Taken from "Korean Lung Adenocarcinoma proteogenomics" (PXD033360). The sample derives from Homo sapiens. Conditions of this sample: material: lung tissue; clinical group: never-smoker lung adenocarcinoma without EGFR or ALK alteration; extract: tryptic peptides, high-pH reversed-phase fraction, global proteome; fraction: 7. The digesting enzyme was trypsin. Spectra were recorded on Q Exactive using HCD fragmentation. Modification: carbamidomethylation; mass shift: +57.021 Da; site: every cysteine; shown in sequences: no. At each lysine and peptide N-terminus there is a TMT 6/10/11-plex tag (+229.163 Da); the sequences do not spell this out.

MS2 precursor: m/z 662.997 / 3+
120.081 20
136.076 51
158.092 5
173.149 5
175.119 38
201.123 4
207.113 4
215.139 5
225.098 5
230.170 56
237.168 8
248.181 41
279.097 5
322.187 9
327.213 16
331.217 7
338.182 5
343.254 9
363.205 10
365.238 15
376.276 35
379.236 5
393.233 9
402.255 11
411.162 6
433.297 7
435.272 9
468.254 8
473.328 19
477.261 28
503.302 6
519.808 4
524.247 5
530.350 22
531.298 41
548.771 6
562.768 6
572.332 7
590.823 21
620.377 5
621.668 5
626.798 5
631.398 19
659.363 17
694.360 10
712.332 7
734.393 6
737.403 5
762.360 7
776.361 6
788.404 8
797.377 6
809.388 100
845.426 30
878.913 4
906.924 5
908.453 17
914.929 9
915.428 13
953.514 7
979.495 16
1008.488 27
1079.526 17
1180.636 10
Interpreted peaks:
120.081,Imm-F
136.076,Imm-Y
158.092,y(1)-NH3
175.119,y(1)
225.098,internal SH
230.170,tag ion
279.097,internal YD
322.187,y(2)
331.217,b(1)
338.182,internal SHL
402.255,b(2)
411.162,internal GESH
435.272,y(3)
503.302,a(3)
531.298,b(3)
572.332,y(4)
659.363,y(5)
694.360,b(4)
788.404,y(6)
809.388,b(5)
845.426,y(7)
908.453,b(6)
979.495,b(7)
1008.488,y(8)
1079.526,y(9)
Best hit: TAEYDVAYGESHLFR (confidence 99%)
Chemical formula: C87[13C]4H132N21[15N]O28
Intensity explained: 56%
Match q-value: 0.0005
Source protein: Collagen alpha-1(VI) chain (COL6A1, P12109)
Location: 991-1005
Stretches of unproven order: none